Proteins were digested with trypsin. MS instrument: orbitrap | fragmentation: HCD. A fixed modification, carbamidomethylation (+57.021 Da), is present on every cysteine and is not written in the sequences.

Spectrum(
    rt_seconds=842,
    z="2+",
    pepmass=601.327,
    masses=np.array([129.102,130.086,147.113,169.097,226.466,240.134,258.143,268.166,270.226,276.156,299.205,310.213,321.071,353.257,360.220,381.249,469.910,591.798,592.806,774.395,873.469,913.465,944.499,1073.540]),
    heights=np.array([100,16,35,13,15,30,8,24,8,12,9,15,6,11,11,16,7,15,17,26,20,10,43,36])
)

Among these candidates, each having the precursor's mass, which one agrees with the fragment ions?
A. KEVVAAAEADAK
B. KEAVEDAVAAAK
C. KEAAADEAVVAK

B

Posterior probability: 0.99
Marked peaks: 129.102 (y1-18), 130.086 (y1-17), 147.113 (y1), 240.134 (b2-18), 258.143 (b2), 360.220 (y4), 592.806 (parent-17^2+), 774.395 (y8), 873.469 (y9), 913.465 (b9), 944.499 (y10), 1073.540 (y11)